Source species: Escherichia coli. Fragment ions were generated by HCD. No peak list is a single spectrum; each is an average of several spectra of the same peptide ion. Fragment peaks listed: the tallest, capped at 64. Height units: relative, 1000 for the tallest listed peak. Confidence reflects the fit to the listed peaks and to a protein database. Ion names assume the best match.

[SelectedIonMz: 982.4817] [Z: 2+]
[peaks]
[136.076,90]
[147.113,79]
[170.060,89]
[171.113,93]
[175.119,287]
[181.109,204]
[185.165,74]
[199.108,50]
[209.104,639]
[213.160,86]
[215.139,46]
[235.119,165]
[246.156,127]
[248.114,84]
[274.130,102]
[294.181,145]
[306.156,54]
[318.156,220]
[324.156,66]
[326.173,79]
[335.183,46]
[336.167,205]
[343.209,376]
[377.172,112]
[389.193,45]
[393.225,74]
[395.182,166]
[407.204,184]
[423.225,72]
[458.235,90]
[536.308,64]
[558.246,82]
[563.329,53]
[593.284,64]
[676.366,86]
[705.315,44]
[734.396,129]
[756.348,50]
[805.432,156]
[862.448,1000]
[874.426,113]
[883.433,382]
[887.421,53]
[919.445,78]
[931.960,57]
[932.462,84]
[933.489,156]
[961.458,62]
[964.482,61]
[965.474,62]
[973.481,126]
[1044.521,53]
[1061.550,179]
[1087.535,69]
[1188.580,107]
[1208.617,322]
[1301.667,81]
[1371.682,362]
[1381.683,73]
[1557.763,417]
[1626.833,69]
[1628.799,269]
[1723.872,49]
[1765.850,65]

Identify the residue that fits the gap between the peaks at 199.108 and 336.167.
The interval measures 137.059 and matches histidine (H), residue mass 137.059.

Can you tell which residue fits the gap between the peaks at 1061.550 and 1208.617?
Gap of 147.067 observed, consistent with residue mass 147.068 for phenylalanine (F).

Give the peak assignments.
mz,ion
209.104,internal HA
1557.763,y13+
883.433,y15++
1371.682,y12+
1208.617,y11+
175.119,y1+
1628.799,y14+
318.156,b3-H2O+
336.167,b3+
181.109,internal HA-CO
407.204,b4+
1061.550,y10+
395.182,internal HAW
235.119,internal PH
805.432,y8+
933.489,y9+
734.396,y7+
246.156,y2+
973.481,prec-H2O++
171.113,a2+
136.076,immonium Y
932.462,y16++ M+1
558.246,internal HAWY
393.225,y3+
1765.850,y15+
593.284,b5+
931.960,y16++
306.156,internal PHA
1044.521,y10-NH3+
563.329,y5+
199.108,b2+
756.348,b6+
389.193,b4-H2O+

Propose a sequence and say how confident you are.
* TPHAWYFQQAGNGIFAR (secure)